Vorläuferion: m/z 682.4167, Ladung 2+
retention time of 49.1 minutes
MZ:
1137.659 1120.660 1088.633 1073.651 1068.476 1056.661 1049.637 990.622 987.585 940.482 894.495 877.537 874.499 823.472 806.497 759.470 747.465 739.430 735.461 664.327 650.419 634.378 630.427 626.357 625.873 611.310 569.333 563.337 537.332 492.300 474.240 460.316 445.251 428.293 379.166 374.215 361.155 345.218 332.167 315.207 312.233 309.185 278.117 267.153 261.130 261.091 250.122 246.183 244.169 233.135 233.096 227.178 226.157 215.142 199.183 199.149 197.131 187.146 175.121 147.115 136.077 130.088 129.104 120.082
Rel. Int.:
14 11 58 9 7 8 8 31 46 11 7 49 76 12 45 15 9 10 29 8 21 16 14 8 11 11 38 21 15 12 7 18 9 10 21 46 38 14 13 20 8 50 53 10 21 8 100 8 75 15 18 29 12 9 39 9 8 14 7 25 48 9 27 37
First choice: LLM[Oxidation]LAAGHILAPK
P(correct): 0.99
PTMs: oxidation on M3
Precursor error: +9.6 ppm
Bond coverage: 10 of 12
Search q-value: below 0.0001
Matched peaks: y1-H2O 129.10 | y1-NH3 130.09 | y1 147.12 | a2 199.18 | y2-H2O 226.16 | b2 227.18 | y2 244.17 | y3 315.21 | internal M[Oxidation]LA 332.17 | b3 374.22 | y4 428.29 | internal LM[Oxidation]LA 445.25 | y11-CH4SO^2 537.33 | y11^2 569.33 | y12^2 625.87 | parent-CH4SO^2 650.42 | y7 735.46 | y8 806.50 | y9 877.54 | y10 990.62 | b10 1049.64 | b11 1120.66 | y11 1137.66

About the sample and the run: Conditions of this sample: material: bacterial cells; medium: meat simulation medium; time: exponential growth phase. The protein sample was treated with trypsin for digestion. Instrument = Q Exactive HF-X; fragmentation = HCD.